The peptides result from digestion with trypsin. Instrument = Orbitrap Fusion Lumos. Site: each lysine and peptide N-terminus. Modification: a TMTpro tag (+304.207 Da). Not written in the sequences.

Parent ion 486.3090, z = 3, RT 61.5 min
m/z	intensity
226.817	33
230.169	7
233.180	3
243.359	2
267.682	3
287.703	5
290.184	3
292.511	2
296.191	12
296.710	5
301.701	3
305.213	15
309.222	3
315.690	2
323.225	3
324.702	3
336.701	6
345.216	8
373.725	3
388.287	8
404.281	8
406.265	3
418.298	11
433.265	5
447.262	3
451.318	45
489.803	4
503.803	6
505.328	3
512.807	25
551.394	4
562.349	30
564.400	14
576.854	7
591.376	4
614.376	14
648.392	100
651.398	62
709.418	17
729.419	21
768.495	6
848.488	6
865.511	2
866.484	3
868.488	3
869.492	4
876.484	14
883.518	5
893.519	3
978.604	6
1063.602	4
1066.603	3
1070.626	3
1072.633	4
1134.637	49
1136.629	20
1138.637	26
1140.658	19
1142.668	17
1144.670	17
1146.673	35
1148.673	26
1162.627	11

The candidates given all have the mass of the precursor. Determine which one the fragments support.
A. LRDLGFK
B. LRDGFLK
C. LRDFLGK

Candidate B: LRDGFLK. Tally of matched b and y ions: 7 for A, 11 for B and 7 for C.

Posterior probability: 99%
Assignments:
m/z 451.318: y1
m/z 729.419: b4-NH3
m/z 305.213: cleaved tag
m/z 564.400: y2
m/z 876.484: b5-NH3
m/z 418.298: b1
m/z 345.216: b3^2+
m/z 768.495: y4
m/z 336.701: b3-NH3^2+
m/z 503.803: b6^2+
m/z 883.518: y5
m/z 287.703: b2^2+
m/z 866.484: y5-NH3
m/z 373.725: b4^2+
m/z 447.262: b5^2+
m/z 893.519: b5
m/z 865.511: y5-H2O